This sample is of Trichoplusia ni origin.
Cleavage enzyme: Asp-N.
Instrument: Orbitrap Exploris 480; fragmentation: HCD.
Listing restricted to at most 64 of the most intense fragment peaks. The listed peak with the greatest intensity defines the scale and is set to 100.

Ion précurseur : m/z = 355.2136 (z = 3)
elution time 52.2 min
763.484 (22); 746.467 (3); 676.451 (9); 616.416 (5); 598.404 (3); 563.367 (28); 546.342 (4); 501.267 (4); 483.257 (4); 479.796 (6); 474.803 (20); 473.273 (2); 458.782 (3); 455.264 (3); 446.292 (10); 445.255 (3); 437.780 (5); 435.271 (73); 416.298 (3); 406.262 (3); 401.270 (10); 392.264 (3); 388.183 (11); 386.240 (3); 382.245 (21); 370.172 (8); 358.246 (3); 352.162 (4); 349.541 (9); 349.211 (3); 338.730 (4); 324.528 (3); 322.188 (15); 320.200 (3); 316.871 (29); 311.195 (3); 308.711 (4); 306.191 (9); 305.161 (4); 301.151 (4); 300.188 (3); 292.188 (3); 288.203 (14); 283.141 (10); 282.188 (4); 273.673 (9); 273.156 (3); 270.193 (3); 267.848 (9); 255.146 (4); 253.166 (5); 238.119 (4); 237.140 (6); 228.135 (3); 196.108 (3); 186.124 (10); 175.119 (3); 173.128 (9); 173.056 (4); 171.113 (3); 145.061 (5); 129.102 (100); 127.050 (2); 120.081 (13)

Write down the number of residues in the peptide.
It has 9 residues.

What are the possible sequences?
DGKSLKLRF
Conf.: 99%
Alternatives: none in contention

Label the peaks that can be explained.
120.081 immonium F | 145.061 a2 | 173.056 b2 | 186.124 int GK | 270.193 int LR | 273.156 a3 | 273.673 y4-NH3++ | 282.188 y4++ | 283.141 b3-H2O | 301.151 b3 | 305.161 y2-NH3 | 316.871 y8+++ | 322.188 y2 | 338.730 y5++ | 349.211 prec-H2O+++ | 349.541 prec-NH3+++ | 370.172 b4-H2O | 382.245 y6++ | 386.240 int GKSL | 388.183 b4 | 435.271 y3 | 437.780 y7-NH3++ | 446.292 y7++ | 473.273 a5 | 474.803 y8++ | 483.257 b5-H2O | 501.267 b5 | 546.342 y4-NH3 | 563.367 y4 | 676.451 y5 | 763.484 y6